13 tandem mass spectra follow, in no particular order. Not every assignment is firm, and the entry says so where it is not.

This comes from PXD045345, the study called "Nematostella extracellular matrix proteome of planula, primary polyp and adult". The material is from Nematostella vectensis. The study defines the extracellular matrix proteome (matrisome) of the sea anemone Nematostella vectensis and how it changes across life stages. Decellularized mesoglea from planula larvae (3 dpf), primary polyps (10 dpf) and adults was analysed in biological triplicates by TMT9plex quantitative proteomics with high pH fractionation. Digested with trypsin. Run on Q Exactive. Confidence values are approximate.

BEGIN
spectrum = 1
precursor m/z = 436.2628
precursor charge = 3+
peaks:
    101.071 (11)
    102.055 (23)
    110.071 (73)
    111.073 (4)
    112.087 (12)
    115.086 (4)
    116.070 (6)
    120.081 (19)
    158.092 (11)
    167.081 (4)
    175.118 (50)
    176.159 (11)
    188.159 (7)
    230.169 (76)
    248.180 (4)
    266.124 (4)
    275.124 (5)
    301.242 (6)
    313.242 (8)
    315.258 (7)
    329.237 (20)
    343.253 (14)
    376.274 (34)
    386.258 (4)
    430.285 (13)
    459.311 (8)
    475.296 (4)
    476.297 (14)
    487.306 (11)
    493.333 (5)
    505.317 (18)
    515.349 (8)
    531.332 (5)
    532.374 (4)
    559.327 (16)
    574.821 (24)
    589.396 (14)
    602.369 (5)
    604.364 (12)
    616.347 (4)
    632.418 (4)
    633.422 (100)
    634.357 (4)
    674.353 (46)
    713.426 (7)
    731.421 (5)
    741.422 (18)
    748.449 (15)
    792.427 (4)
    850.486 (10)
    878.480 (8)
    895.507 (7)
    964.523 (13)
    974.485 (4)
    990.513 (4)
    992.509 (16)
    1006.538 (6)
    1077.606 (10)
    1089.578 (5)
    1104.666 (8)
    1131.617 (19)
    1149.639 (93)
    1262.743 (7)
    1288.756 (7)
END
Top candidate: [TMT6plex]-LSEDTK[TMT6plex]R
Confidence: about even, 50%
Competing matches: [TMT6plex]-ISEDTK[TMT6plex]R (about even, 50%)
Peak labels, assuming the first: 633.422 = y3+, 230.169 = tag ion, 175.118 = y1+, 674.353 = b4+, 102.055 = immonium E, 559.327 = b3+, 748.449 = y4+, 343.253 = b1+, 964.523 = y6+, 430.285 = b2+, 112.087 = immonium R-NH3, 158.092 = y1-NH3+, 515.349 = y2-NH3+, 315.258 = a1+, 731.421 = y4-NH3+, 531.332 = a3+, 532.374 = y2+

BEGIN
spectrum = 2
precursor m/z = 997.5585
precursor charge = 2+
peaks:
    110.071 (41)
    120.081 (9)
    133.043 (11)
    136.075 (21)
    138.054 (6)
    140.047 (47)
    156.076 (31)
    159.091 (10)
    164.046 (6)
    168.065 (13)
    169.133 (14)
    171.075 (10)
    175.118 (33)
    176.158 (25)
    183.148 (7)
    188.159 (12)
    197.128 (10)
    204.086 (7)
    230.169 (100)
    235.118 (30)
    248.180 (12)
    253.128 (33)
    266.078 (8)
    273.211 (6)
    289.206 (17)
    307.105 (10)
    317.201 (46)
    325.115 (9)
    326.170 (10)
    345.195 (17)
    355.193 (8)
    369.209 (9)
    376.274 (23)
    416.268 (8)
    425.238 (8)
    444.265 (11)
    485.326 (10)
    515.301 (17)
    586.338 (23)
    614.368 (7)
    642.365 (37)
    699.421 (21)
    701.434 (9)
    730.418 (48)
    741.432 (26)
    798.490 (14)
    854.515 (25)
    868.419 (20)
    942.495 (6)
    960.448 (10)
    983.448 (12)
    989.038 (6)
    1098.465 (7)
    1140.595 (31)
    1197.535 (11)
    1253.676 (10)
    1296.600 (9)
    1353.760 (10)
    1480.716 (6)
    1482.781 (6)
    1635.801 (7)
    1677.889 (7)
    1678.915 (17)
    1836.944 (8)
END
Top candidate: [TMT6plex]-SPVEVLPTPDGTGVAGIR
Confidence: highly likely, 90%
Competing matches: none close
PTMs: a TMT 6/10/11-plex tag on the N-terminus
Organism: Nematostella vectensis
Peak labels: 230.169 = tag ion, 730.418 = y8+, 317.201 = b1+, 642.365 = b4+, 175.118 = y1+, 1140.595 = y12+, 741.432 = b5+, 854.515 = b6+, 289.206 = a1+, 326.170 = internal PVE, 1253.676 = y13+, 485.326 = a3+, 425.238 = internal PVEV, 614.368 = a4+, 989.038 = prec-NH3++, 942.495 = y10+

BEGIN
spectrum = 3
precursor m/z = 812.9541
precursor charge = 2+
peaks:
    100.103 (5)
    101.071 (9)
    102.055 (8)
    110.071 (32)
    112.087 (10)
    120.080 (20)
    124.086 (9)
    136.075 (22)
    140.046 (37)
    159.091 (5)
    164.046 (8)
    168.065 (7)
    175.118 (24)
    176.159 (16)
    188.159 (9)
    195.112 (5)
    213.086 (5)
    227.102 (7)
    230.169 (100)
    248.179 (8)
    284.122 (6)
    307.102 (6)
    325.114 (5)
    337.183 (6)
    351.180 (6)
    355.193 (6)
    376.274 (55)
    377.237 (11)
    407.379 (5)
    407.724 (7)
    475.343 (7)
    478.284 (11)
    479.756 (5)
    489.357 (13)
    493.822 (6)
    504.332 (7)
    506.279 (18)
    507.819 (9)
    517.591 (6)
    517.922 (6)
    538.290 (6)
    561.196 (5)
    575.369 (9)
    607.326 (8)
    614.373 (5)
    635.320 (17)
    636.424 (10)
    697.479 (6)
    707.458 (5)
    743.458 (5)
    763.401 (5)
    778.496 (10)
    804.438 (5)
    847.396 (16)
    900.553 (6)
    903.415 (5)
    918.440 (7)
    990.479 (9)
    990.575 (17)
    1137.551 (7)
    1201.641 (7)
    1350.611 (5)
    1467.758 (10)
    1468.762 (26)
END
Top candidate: [TMT6plex]-FEEPDAAFIK[TMT6plex]
Confidence: almost certain, 98%
Competing matches: none close
PTMs: a TMT 6/10/11-plex tag on the N-terminus and a TMT 6/10/11-plex tag on K10
Organism: Nematostella vectensis
Peak labels: 230.169 = tag ion, 376.274 = y1+, 120.080 = immonium F, 506.279 = b2+, 635.320 = b3+, 990.575 = y7+, 847.396 = b5+, 489.357 = y2+, 377.237 = b1+, 478.284 = a2+, 636.424 = y3+, 778.496 = y5+, 102.055 = immonium E, 607.326 = a3+, 918.440 = b6+, 284.122 = internal PDA, 804.438 = prec-NH3++, 707.458 = y4+

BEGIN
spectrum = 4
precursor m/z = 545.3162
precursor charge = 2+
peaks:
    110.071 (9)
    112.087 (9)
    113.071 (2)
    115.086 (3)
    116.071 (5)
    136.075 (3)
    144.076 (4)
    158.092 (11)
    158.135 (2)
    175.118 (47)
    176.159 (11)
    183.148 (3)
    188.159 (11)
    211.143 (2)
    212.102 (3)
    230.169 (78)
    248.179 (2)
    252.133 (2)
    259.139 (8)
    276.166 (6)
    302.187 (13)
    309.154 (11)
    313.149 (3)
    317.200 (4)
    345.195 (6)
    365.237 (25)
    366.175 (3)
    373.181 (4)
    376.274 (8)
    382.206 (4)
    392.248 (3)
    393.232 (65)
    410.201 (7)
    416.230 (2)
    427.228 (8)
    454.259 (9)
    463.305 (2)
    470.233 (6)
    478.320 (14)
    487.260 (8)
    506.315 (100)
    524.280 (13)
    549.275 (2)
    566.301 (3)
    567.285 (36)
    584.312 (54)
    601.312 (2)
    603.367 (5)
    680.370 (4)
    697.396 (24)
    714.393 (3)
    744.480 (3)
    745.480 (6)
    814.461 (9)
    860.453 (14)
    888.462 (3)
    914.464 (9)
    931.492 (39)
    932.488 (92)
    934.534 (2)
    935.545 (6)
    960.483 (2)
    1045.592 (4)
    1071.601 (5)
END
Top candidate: [TMT6plex]-YLPPNTR
Confidence: more likely than not, 70%
Competing matches: none close
Peak labels: 506.315 = b2+, 230.169 = tag ion, 393.232 = b1+, 584.312 = y5+, 175.118 = y1+, 567.285 = y5-NH3+, 365.237 = a1+, 697.396 = y6+, 478.320 = a2+, 158.092 = y1-NH3+, 309.154 = internal PPN, 112.087 = immonium R-NH3, 814.461 = b5+, 487.260 = y4+, 259.139 = y2-NH3+, 410.201 = internal PPNT, 276.166 = y2+, 470.233 = y4-NH3+, 603.367 = b3+, 373.181 = y3-NH3+, 680.370 = y6-NH3+, 212.102 = internal PN, 313.149 = internal PNT, 136.075 = immonium Y, 566.301 = y5-H2O+, 183.148 = internal LP-CO, 211.143 = internal LP

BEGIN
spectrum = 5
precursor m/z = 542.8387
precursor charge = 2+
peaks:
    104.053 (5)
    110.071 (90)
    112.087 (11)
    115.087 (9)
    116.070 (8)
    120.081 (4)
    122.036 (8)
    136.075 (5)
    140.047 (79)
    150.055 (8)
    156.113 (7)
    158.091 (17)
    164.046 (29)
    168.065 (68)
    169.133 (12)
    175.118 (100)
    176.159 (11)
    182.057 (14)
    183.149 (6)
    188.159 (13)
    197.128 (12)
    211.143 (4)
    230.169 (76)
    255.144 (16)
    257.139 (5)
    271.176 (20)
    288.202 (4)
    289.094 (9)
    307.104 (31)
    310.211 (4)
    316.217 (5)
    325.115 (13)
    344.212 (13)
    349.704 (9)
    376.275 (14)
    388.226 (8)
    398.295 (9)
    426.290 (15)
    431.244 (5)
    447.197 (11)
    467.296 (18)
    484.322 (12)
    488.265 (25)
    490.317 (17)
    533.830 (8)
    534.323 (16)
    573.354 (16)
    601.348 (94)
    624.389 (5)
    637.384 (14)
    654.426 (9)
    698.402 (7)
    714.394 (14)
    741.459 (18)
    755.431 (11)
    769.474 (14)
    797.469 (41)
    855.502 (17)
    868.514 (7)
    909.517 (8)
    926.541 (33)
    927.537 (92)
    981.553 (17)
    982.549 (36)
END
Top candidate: [TMT6plex]-NSGLPVLR
Confidence: highly likely, 95%
Competing matches: none close
PTMs: a TMT 6/10/11-plex tag on the N-terminus
Organism: Nematostella vectensis
Peak labels: 175.118 = y1+, 601.348 = b4+, 230.169 = tag ion, 797.469 = b6+, 488.265 = b3+, 271.176 = y2-NH3+, 467.296 = y4-NH3+, 741.459 = y7+, 158.091 = y1-NH3+, 534.323 = prec-NH3++, 573.354 = a4+, 769.474 = a6+, 344.212 = b1+, 484.322 = y4+, 112.087 = immonium R-NH3, 654.426 = y6+, 533.830 = prec-H2O++, 698.402 = b5+, 431.244 = b2+, 316.217 = a1+, 288.202 = y2+, 310.211 = internal LPV

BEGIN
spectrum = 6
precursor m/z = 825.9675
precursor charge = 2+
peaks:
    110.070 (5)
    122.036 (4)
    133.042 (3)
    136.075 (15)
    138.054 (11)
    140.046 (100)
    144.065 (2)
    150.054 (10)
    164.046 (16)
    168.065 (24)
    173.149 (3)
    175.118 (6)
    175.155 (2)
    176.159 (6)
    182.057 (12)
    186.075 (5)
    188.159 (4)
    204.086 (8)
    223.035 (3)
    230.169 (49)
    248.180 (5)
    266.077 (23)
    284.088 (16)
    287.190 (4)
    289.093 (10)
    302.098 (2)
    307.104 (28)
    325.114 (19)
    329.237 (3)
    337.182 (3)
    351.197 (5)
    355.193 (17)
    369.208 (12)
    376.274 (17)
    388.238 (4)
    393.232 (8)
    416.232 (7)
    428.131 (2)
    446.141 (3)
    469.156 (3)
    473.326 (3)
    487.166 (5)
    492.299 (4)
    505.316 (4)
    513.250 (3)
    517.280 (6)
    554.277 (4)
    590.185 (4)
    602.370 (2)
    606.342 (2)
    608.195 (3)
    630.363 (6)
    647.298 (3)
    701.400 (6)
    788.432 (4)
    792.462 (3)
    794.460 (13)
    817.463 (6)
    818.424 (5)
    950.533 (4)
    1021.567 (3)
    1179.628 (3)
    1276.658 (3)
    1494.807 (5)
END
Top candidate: not identified

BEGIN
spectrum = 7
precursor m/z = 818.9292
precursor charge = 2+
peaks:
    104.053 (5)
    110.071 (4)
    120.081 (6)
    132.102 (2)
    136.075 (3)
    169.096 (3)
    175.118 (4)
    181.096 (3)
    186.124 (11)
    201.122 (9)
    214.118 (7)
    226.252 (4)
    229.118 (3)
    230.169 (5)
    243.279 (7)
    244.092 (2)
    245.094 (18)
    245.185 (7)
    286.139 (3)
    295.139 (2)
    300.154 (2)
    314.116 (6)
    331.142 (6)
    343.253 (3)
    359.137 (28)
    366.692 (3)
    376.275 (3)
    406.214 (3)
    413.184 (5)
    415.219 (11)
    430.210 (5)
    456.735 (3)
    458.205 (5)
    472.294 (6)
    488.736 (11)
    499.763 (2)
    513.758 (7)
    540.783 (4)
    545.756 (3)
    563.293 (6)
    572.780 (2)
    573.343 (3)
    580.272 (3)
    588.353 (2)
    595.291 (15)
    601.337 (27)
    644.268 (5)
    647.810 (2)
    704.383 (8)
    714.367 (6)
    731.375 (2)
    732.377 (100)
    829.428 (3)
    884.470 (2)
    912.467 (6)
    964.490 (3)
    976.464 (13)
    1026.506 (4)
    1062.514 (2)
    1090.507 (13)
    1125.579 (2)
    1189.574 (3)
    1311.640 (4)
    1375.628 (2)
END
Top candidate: no confident match

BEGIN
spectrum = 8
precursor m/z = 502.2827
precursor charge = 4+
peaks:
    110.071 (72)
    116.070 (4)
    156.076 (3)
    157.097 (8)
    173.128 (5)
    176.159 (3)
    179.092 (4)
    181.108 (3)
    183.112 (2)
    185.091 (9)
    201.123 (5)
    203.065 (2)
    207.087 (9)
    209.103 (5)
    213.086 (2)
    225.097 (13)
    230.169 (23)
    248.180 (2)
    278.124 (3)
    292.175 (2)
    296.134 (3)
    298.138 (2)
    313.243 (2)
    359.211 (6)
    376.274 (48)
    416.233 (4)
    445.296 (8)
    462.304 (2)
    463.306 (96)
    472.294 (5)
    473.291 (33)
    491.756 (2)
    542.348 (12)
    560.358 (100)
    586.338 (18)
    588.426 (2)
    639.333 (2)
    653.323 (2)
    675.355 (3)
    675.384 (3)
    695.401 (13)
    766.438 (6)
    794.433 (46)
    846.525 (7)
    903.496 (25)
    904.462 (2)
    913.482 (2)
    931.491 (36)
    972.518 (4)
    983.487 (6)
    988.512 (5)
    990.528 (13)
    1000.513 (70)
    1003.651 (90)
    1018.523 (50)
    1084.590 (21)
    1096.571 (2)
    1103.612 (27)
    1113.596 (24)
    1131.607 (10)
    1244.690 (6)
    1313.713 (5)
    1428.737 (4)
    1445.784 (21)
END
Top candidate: [TMT6plex]-EINHAHSILSDPSK[TMT6plex]
Confidence: almost certain, 99%
Competing matches: none close
PTMs: a TMT 6/10/11-plex tag on the N-terminus and a TMT 6/10/11-plex tag on K14
Organism: Nematostella vectensis
Peak labels: 560.358 = y3+, 463.306 = y2+, 110.071 = immonium H, 1000.513 = b7-H2O+, 1018.523 = b7+, 376.274 = y1+, 794.433 = b5+, 931.491 = b6+, 1103.612 = a8+, 903.496 = a6+, 1113.596 = b8-H2O+, 230.169 = tag ion, 586.338 = b3+, 225.097 = internal HS, 990.528 = a7+, 542.348 = y3-H2O+, 1131.607 = b8+, 185.091 = internal PS, 207.087 = internal HS-H2O, 157.097 = internal PS-CO, 445.296 = y2-H2O+, 766.438 = a5+, 359.211 = b1+, 1244.690 = b9+, 1313.713 = b10-H2O+, 472.294 = b2+, 173.128 = internal SI-CO, 209.103 = internal HA, 201.123 = internal SI, 1428.737 = b11-H2O+, 296.134 = internal AHS, 181.108 = internal HA-CO, 278.124 = internal AHS-H2O, 675.384 = y4+, 913.482 = b6-H2O+, 213.086 = internal DP, 183.112 = internal SI-H2O, 203.065 = internal SD

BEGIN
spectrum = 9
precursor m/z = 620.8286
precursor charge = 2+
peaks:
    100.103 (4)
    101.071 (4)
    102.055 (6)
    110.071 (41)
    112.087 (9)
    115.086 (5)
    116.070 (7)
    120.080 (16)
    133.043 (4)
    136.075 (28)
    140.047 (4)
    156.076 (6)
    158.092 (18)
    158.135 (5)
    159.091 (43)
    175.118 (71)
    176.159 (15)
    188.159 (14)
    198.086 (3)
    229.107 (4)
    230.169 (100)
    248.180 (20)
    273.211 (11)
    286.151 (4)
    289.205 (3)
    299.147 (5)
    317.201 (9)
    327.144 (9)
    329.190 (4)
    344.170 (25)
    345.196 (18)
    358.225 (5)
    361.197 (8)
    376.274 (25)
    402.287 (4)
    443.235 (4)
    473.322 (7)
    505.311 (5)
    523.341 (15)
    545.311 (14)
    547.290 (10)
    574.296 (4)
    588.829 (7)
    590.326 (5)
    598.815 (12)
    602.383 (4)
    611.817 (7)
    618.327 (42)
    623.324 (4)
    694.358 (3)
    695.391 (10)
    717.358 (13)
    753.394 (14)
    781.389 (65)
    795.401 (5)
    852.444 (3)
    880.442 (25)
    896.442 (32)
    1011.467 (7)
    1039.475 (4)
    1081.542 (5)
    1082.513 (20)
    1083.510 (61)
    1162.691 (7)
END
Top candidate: [TMT6plex]-DTTAYVWR
Confidence: highly likely, 90%
Competing matches: none close
PTMs: a TMT 6/10/11-plex tag on the N-terminus
Organism: Nematostella vectensis
Peak labels: 230.169 = tag ion, 175.118 = y1+, 781.389 = b5+, 159.091 = immonium W, 618.327 = b4+, 136.075 = immonium Y, 344.170 = y2-NH3+, 345.196 = b1+, 158.092 = y1-NH3+, 753.394 = a5+, 547.290 = b3+, 112.087 = immonium R-NH3, 317.201 = a1+, 361.197 = y2+, 611.817 = prec-H2O++, 443.235 = y3-NH3+, 623.324 = y4+, 694.358 = y5+

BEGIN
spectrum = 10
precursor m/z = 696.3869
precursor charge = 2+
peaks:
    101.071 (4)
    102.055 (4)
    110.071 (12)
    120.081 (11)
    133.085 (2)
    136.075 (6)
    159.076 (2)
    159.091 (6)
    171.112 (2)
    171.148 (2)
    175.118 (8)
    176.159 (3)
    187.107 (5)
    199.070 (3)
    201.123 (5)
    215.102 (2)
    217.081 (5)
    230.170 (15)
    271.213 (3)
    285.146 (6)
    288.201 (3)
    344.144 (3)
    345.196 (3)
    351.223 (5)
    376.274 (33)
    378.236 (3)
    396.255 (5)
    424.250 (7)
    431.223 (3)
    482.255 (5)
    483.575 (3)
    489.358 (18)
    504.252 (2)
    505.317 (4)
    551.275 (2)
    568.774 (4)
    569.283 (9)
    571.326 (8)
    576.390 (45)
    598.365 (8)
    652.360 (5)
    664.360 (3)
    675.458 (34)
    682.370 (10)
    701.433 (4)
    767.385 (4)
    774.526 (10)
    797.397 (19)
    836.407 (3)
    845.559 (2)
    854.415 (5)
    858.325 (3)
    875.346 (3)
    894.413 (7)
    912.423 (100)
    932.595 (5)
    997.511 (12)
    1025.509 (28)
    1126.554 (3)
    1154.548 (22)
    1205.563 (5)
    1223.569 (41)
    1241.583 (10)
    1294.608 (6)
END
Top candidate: not identified

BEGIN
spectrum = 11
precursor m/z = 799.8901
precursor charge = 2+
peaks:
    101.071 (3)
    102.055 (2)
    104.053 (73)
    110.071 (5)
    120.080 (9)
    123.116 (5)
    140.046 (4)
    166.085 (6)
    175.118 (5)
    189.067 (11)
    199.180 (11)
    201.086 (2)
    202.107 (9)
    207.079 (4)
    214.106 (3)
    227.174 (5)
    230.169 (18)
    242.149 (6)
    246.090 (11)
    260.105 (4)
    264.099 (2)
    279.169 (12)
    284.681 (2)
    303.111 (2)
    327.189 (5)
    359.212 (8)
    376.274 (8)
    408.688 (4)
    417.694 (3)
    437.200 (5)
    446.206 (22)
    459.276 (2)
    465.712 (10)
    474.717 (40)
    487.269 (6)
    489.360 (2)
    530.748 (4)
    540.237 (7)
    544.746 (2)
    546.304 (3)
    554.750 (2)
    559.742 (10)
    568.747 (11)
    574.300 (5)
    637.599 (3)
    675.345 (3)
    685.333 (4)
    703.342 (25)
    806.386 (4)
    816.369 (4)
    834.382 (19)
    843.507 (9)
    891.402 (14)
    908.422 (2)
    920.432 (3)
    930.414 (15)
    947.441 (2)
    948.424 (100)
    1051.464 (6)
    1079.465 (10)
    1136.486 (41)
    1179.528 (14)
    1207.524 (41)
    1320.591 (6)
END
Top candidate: [TMT6plex]-EQSEMGGMGALLF
Confidence: almost certain, 99%
Competing matches: none close
PTMs: a TMT 6/10/11-plex tag on the N-terminus
Organism: Nematostella vectensis
Peak labels: 948.424 = b7+, 104.053 = immonium M, 1136.486 = b9+, 1207.524 = b10+, 703.342 = b4+, 834.382 = b5+, 230.169 = tag ion, 930.414 = b7-H2O+, 891.402 = b6+, 1179.528 = a10+, 279.169 = y2+, 189.067 = internal MG, 246.090 = internal MGG, 199.180 = internal LL-CO, 1079.465 = b8+, 120.080 = immonium F, 359.212 = b1+, 1051.464 = a8+, 487.269 = b2+, 166.085 = y1+, 242.149 = internal GAL, 227.174 = internal LL, 574.300 = b3+, 816.369 = b5-H2O+, 260.105 = internal MGA, 685.333 = b4-H2O+, 806.386 = a5+, 101.071 = immonium Q, 920.432 = a7+, 675.345 = a4+, 546.304 = a3+, 303.111 = internal GGMG, 102.055 = immonium E, 459.276 = a2+

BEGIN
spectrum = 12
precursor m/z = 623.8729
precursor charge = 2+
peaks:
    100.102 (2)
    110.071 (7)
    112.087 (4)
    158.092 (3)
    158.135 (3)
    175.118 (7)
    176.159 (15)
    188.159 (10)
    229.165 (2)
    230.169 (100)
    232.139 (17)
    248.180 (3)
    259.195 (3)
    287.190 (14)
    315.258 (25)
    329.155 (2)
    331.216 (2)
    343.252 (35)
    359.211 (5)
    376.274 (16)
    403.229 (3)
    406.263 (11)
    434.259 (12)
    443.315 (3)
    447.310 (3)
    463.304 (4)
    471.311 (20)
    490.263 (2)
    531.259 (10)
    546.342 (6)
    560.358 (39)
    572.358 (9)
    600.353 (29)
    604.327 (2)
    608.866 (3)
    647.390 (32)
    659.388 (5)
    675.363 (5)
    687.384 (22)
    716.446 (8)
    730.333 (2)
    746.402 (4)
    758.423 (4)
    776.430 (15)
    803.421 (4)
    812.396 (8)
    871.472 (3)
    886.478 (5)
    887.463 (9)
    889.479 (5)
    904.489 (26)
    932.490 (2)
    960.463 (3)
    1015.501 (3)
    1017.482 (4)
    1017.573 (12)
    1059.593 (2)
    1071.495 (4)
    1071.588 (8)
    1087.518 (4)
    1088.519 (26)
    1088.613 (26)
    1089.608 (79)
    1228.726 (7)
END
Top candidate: [TMT6plex]-IQESPSK[TMT6plex]
Confidence: highly likely, 95%
Competing matches: none close
PTMs: a TMT 6/10/11-plex tag on the N-terminus and a TMT 6/10/11-plex tag on K7
Organism: Nematostella vectensis
Peak labels: 230.169 = tag ion, 560.358 = y3+, 343.252 = b1+, 647.390 = y4+, 600.353 = b3+, 904.489 = y6+, 315.258 = a1+, 687.384 = b4+, 471.311 = b2+, 376.274 = y1+, 776.430 = y5+, 887.463 = y6-NH3+, 572.358 = a3+, 659.388 = a4+, 886.478 = y6-H2O+, 758.423 = y5-H2O+, 463.304 = y2+, 871.472 = b6+, 443.315 = a2+

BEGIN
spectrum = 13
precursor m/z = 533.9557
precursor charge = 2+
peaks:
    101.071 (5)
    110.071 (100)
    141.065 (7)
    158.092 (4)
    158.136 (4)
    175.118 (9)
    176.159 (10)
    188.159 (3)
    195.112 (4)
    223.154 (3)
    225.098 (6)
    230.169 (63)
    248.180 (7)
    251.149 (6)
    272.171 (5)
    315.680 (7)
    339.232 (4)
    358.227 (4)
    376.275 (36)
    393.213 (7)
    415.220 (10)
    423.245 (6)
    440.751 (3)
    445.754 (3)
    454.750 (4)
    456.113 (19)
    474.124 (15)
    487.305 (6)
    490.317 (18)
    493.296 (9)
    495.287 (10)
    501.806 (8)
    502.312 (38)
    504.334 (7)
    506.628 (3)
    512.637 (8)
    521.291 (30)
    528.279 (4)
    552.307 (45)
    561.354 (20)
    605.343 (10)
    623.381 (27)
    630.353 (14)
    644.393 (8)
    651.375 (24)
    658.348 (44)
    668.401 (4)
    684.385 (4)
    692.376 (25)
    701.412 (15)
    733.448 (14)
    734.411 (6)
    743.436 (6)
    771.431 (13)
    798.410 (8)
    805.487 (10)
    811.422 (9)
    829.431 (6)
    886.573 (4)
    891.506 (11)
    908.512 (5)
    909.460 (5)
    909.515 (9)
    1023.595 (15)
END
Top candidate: no confident match